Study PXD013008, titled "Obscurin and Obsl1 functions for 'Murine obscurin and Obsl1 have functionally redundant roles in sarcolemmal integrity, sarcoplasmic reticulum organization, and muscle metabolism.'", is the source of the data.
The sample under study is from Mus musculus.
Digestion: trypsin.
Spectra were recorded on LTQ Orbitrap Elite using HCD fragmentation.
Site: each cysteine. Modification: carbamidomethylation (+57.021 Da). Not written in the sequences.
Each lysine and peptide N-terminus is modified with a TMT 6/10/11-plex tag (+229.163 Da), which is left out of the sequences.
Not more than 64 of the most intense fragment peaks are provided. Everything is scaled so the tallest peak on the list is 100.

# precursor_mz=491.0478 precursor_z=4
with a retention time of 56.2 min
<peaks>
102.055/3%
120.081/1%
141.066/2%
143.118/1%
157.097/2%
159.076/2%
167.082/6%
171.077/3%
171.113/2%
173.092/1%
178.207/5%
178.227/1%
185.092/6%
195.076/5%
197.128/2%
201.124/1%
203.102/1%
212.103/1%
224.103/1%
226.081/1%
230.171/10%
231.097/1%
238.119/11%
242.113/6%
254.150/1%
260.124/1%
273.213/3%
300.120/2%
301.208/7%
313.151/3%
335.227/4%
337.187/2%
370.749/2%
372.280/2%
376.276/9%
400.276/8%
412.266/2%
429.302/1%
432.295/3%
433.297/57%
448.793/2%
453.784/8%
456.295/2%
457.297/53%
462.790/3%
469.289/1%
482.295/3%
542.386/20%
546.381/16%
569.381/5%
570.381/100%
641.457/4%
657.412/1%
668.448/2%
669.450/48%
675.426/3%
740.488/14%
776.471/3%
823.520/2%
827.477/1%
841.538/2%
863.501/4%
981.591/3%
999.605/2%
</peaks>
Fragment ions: 376.276 y1 +K; 433.297 y2 +G; 546.381 y3 +I; 675.426 y4 +E; 776.471 y5 +T; 863.501 y6 +S; 301.208 b1 +A; 400.276 b2 +V; 457.297 b3 +G; 570.381 b4 +I; 669.450 b5 +V; 740.488 b6 +A; 841.538 b7 +T; 999.605 b9 +TG; 657.412 y4-H2O; 823.520 b7-H2O; 981.591 b9-H2O; 273.213 a1; 372.280 a2; 429.302 a3; 542.386 a4; 641.457 a5; 141.066 int. TG-H2O; 143.118 int. GI-CO; 157.097 int. VG; 159.076 int. TG; 171.113 int. GI; 173.092 int. AT; 185.092 int. TT-H2O; 203.102 int. TT; 231.097 int. TE; 242.113 int. TTG-H2O; 260.124 int. TTG; 102.055 immonium E; 230.171 whole tag
Sequence: AVGIVATTGVSTEIGK, confident, 99%
PTMs: only the fixed ones | Elemental formula: C81[13C]8H155N19[15N]2O27 | Calculated mass: 1960.1610 Da | Error: +0.5 ppm | Share of listed intensity explained: 83% | Backbone bonds with an ion: 14 of 15 | Protein match: Sarcoplasmic/endoplasmic reticulum calcium ATPase 1 (Atp2a1, Q8R429) | Residues: 219-234 | Neutral mass: 1960.162 Da | Stretches of unproven order: T8-G9